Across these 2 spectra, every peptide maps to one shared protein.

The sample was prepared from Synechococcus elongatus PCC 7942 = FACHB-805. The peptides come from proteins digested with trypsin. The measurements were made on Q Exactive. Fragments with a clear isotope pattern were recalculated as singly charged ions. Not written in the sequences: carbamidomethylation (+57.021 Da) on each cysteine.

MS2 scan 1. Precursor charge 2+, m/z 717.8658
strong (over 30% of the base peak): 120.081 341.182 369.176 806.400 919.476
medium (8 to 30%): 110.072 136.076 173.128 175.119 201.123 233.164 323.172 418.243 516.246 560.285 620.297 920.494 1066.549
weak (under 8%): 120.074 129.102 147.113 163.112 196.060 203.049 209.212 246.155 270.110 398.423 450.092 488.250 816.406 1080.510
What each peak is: 147.113 -> y1+ +K, 418.243 -> y3+ +RD, 620.297 -> y5+ +SD, 806.400 -> y7+ +SV, 919.476 -> y8+ +I, 1066.549 -> y9+ +F, 270.110 -> b3+ +(-17.03)-QGT, 369.176 -> b4+ +V, 516.246 -> b5+ +F, 129.102 -> y1-H2O+, 341.182 -> a4+, 488.250 -> a5+, 173.128 -> internal TV-CO, 201.123 -> internal TV, 120.081 -> imm. F
Sequence: (-17.03)-QGTVFISVSDRDK
Probability correct: 0.99

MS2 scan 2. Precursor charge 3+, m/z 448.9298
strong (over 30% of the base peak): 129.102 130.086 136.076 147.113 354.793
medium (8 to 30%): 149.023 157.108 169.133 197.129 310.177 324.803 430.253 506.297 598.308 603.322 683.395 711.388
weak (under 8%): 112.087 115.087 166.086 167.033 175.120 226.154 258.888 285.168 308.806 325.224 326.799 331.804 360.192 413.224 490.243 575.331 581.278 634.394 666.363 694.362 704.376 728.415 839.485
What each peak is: 147.113 -> y1+ +K, 310.177 -> y2+ +Y, 506.297 -> y4+ +PV, 634.394 -> y5+ +K, 285.168 -> b2+ +RQ, 413.224 -> b3+ +Q, 598.308 -> b5+ +QG, 711.388 -> b6+ +I, 839.485 -> b7+ +K, 129.102 -> y1-H2O+, 130.086 -> y1-NH3+, 581.278 -> b5-NH3+, 694.362 -> b6-NH3+, 683.395 -> a6+, 325.224 -> internal KPV, 360.192 -> internal PVY, 112.087 -> imm. R-NH3, 136.076 -> imm. Y
Sequence: RQQQGIKPVYK
Probability correct: 0.99

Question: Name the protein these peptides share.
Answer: Carbamoyl phosphate synthase large chain (carB, Q31QC6).

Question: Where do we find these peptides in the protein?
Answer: RQQQGIKPVYK (516-526), QGTVFISVSDRDK (965-977).

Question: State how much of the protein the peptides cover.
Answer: 24 of the 1097 residues, or 2%.